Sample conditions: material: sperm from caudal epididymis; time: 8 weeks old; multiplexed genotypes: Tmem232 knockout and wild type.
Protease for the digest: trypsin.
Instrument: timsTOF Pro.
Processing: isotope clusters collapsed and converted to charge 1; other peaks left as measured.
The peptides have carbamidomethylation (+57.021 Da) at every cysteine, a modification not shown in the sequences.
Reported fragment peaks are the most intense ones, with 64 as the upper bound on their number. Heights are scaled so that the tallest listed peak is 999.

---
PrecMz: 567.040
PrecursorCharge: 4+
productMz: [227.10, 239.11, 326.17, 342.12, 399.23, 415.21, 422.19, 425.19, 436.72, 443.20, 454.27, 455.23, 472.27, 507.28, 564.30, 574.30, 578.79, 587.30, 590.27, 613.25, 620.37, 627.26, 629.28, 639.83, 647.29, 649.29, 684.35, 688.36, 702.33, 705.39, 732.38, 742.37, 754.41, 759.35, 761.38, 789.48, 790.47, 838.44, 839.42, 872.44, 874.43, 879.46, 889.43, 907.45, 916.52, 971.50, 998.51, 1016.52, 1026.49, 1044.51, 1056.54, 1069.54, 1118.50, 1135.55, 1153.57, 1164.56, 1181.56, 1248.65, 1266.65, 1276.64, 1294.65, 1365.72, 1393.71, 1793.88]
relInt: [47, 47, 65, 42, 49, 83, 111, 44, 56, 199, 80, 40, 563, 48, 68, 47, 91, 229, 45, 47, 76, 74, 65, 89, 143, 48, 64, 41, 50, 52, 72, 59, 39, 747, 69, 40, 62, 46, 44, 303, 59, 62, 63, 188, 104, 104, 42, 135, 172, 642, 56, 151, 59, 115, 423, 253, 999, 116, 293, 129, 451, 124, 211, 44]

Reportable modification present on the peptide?
None.

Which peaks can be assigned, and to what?
1181.56: b10; 759.35: y7; 1044.51: b9; 472.27: y4; 1294.65: b11; 1153.57: a10; 872.44: y8; 1266.65: a11; 587.30: y5; 1393.71: b12; 443.20: b4; 907.45: b8; 1026.49: b9-H2O; 647.29: b6; 1276.64: b11-H2O; 1365.72: a12; 971.50: y9; 415.21: a4; 454.27: y4-H2O; 629.28: b6-H2O; 326.17: internal-PEV; 889.43: b8-H2O; 742.37: b7-H2O; 436.72: y8^2+; 702.33: y6; 227.10: internal-PE; 239.11: b2; 838.44: y15^2+; 590.27: b5; 1793.88: b16; 425.19: b4-H2O; 688.36: b12-H2O^2+

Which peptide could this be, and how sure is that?
HTGFFGLFHHIVLGDDPEVK (99%)

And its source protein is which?
Pseudouridine-5'-phosphatase (Pudp, Q9D5U5), residues 132 to 151.

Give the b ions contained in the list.
b2, b4, b5, b6, b8, b9, b10, b11, b12 and b16.